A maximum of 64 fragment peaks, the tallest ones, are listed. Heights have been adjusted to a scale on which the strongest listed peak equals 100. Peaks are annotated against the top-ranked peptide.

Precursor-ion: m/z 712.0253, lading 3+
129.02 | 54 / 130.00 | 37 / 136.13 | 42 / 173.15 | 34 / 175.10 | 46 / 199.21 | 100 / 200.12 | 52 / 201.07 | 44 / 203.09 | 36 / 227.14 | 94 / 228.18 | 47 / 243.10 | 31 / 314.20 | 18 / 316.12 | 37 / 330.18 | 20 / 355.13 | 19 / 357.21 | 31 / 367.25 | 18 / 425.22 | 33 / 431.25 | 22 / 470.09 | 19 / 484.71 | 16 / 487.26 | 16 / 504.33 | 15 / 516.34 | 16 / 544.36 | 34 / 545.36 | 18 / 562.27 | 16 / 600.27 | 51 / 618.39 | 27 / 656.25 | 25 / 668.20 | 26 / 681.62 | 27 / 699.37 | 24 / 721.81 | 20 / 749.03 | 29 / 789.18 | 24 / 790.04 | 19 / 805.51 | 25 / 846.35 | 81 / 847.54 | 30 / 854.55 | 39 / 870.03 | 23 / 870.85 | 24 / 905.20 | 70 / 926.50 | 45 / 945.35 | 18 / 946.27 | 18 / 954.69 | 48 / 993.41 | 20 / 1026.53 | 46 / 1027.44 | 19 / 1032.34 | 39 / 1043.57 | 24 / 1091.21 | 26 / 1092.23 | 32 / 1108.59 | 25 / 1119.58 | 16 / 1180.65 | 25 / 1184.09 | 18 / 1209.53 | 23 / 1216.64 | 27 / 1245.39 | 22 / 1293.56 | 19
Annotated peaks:
  136.13 Imm-Y
  175.10 y1
  357.21 b3
  431.25 y3
  544.36 y4
  846.35 y7
  847.54 y7 isotope
  1119.58 y10
  1216.64 y11
Best hit: NLELYGLDPSSVGNMLQQR (secure)
Calculated mass: 2133.0525 Da; Mass error: +0.8 ppm; Bonds covered: 7 of 18; Protein match: Eukaryotic translation initiation factor 2D (eif2d.S, A1L106); Organism: Xenopus laevis

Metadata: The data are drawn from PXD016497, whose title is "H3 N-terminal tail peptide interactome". Species sampled: Xenopus laevis. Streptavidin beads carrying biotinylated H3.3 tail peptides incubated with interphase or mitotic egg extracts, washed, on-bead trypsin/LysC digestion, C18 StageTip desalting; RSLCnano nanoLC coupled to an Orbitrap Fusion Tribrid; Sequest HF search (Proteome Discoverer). Recorded for this sample: material: egg extract; extract: biotinylated H3.3 N-terminal tail peptide pull-down, streptavidin beads. Proteolysis was carried out with trypsin. Fragmentation | HCD. Low-resolution MS/MS; allow 0.5 m/z on fragment masses.